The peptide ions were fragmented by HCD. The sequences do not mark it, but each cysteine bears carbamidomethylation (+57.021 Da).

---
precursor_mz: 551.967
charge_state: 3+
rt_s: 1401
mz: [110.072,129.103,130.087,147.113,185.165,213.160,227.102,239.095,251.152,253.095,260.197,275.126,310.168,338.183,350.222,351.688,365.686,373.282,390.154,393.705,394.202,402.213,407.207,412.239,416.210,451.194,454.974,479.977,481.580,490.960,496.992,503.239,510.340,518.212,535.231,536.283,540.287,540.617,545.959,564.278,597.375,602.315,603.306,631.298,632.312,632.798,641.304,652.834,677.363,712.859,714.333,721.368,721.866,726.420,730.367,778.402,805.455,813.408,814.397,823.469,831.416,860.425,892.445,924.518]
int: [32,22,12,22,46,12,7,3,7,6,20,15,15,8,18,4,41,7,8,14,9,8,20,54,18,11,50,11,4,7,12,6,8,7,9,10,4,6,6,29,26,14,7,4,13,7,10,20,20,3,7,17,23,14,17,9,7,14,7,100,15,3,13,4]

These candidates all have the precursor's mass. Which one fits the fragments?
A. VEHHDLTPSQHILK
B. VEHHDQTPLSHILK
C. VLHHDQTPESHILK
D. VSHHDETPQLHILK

Option: C; peptide: VLHHDQTPESHILK. The matched b and y ions number 6 for A, 7 for B, 18 for C and 5 for D.

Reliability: firm
Fragment matches: 110.072 imm(H), 129.103 y1-H2O, 130.087 y1-NH3, 147.113 y1, 185.165 a2, 213.160 b2, 227.102 int. PE, 251.152 int. LH, 253.095 int. HD, 260.197 y2, 275.126 int. HH, 338.183 int. SHI, 350.222 b3, 365.686 b6++, 373.282 y3, 390.154 int. HHD, 407.207 b7-H2O++, 412.239 y7++, 416.210 b7++, 451.194 int. PESH, 503.239 int. LHHD, 510.340 y4, 518.212 int. HHDQ, 545.959 precursor-H2O+++, 564.278 int. PESHI, 597.375 y5, 641.304 b11++, 652.834 y11++, 677.363 int. PESHIL, 712.859 y12-NH3++, 721.368 y12++, 721.866 y12++ M+1, 726.420 y6, 730.367 b6, 805.455 y7-H2O, 813.408 b7-H2O, 823.469 y7, 831.416 b7, 924.518 y8